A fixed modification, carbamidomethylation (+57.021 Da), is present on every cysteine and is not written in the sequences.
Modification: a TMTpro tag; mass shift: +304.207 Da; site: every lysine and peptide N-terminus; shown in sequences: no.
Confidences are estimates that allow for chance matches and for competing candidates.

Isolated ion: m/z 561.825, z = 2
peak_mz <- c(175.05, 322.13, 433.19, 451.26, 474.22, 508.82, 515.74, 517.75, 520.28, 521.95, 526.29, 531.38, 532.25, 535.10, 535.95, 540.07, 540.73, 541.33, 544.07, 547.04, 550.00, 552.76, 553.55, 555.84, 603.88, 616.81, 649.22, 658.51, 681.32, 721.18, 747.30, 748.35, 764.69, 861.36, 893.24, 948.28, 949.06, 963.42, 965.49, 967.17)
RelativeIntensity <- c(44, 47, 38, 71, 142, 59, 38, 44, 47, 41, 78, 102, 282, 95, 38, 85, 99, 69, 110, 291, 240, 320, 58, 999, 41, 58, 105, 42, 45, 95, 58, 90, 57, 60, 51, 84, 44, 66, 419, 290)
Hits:
1. AGSEVISR, probability 0.99
Calculated mass: 1121.6365 Da; Explained intensity: 20%; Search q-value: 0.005; Protein: TRIO and F-actin-binding protein (TRIOBP, Q9H2D6); Species: Homo sapiens; Neutral mass: 1121.635 Da
Ion assignments: 175.05 (y1+) | 433.19 (b2+) | 474.22 (y4+) | 520.28 (b3+) | 552.76 (prec-H2O++) | 649.22 (b4+) | 747.30 (y7+) | 748.35 (b5+) | 861.36 (b6+) | 948.28 (b7+)

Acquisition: Sample origin: Homo sapiens. The study asks how extracellular matrix remodelling in heart failure changes the RNA-binding protein hnRNPC, its localisation to the sarcomeric Z-disk, and alternative splicing. The proteomics part uses hnRNPC immunoprecipitation and TMT-labelled quantitative proteomics. The protein sample was treated with trypsin for digestion. The peptide ions were fragmented by CID; the mass spectrometer was Orbitrap Fusion Lumos. Fragments were measured at unit resolution, so match them within 0.5 m/z.